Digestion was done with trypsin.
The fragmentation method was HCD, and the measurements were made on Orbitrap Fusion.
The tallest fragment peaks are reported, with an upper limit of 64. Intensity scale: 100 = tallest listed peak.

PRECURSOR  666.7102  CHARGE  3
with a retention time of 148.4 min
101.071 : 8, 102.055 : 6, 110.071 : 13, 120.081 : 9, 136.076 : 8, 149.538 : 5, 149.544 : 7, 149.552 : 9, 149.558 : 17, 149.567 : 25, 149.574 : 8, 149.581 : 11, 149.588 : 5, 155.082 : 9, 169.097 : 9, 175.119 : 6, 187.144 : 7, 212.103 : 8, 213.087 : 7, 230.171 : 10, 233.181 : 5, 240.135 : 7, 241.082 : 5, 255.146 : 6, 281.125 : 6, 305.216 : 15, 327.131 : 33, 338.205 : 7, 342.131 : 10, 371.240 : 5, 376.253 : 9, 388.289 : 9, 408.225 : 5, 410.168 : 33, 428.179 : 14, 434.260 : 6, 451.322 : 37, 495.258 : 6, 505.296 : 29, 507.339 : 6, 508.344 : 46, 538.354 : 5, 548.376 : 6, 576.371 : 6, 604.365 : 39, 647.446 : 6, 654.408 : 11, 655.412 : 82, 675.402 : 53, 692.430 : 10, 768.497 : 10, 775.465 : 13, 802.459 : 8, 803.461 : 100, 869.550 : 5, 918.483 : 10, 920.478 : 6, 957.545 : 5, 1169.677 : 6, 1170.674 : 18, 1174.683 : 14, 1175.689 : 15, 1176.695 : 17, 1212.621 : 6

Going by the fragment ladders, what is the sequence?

The precursor at m/z 666.7102, charge 3+, has a neutral mass of 1997.109 Da.

y series, read from the C-terminus, beginning at water plus a proton (19.018):
y1 451.322: +432.304 = K(+304.21)
y2 508.344: +57.022 = G
y3 655.412: +147.068 = F
y4 768.497: +113.085 = L/I
y5 869.550: +101.053 = T
Gap between the last y ion and the whole peptide (MH+): 1128.57 = residues not identified by this step

The b-ion series, read from the N-terminus, with a start of 1.007 (one proton):
b1 376.253: +375.246 = A with the terminal +304.21
b2 505.296: +129.043 = maybe E
b3 604.365: +99.069 = V
b4 675.402: +71.037 = A
b5 803.461: +128.059 = Q
b7 957.545: +154.084 = a gap consistent with G + P

Given the precursor mass, the b ion at 957.545 and the y ion at 869.550 break bonds that are 172.03 apart: residues not identified by this step

Together the steps give [TMTpro]-A<gap 129.043>VAQ<gap 154.084><gap 172.03>TLFGK[TMTpro], with each open stretch written as its mass. Read L as L or I.

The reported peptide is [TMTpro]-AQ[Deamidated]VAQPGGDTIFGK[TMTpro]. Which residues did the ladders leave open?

- Q[Deamidated]: calculated 129.043, observed 129.043
- PG: calculated 154.074, observed 154.084
- GD: calculated 172.048, observed 172.03
Total: 1997.108 Da calculated, 1997.109 Da from the precursor.

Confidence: confident, 99%
Peak assignments: 101.071 imm Q, 120.081 imm F, 155.082 int PG, 212.103 int PGG, 305.216 intact tag, 327.131 int PGGD, 376.253 b(1)+, 428.179 int PGGDT, 451.322 y(1)+, 505.296 b(2)+, 508.344 y(2)+, 576.371 a(3)+, 604.365 b(3)+, 655.412 y(3)+, 675.402 b(4)+, 768.497 y(4)+, 775.465 a(5)+, 803.461 b(5)+, 869.550 y(5)+, 957.545 b(7)+, 1212.621 b(10)-H2O+